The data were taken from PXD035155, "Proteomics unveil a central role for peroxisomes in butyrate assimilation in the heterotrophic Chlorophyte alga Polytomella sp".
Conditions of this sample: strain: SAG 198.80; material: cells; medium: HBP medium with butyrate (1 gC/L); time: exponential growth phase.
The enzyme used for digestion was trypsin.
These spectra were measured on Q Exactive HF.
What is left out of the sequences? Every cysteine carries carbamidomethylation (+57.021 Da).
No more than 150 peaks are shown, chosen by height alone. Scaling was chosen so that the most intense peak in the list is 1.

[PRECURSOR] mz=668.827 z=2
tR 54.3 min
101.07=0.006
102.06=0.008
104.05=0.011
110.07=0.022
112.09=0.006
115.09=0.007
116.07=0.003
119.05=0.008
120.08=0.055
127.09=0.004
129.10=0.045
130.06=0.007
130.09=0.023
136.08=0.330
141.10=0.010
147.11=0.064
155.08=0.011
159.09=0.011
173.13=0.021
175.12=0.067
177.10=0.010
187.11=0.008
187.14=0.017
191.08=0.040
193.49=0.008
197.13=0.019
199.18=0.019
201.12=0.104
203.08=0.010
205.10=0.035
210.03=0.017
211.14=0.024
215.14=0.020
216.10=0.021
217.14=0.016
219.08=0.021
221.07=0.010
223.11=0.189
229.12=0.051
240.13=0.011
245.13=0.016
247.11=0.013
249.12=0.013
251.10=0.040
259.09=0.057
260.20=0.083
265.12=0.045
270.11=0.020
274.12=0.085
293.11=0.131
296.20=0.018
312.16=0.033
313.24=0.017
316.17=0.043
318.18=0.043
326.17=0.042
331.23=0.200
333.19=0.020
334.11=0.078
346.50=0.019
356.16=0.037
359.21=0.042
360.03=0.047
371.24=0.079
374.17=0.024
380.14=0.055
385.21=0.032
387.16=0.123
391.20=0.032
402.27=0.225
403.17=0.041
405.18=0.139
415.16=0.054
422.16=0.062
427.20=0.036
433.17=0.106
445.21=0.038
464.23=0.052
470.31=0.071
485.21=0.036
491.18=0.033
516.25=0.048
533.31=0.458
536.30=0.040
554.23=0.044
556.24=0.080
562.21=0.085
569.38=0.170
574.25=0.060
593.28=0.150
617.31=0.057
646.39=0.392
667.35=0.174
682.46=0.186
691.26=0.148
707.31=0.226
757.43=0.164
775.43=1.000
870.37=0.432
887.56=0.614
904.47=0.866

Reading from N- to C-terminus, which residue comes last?
Residue: lysine (K).

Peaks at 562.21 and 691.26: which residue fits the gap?
Gap: 129.05 | Match: glutamate (E) | Residue mass: 129.04

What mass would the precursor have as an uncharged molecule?
Result 1335.639 Da; calc: (m/z − 1.00728) × 2.

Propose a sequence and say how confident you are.
(pyro)-QASYEEIMAALK
Confidence: 0.99

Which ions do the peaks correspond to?
101.07  Q immonium
102.06  E immonium
104.05  M immonium
129.10  y1-H2O
130.09  y1-NH3
136.08  Y immonium
147.11  y1
155.08  a2
203.08  int MA
217.14  int IM-CO
223.11  int SY-CO
245.13  int IM
251.10  int SY
259.09  int EE
260.20  y2
265.12  int YE-CO
270.11  b3
274.12  int MAA
293.11  int YE
316.17  int IMA
331.23  y3
380.14  int SYE
402.27  y4
405.18  a4
415.16  b4-H2O
422.16  int YEE
433.17  b4
445.21  int EIMA
533.31  y5
562.21  b5
646.39  y6
691.26  b6
757.43  y7-H2O
775.43  y7
904.47  y8
Likely interfering peptide: DLTLNGAVSQMYNEMASR, charge 3, m/z 667.31; its peaks: y1 175.12, b2 229.12, y3 333.19, y4 464.23, y6 707.31, y7 870.37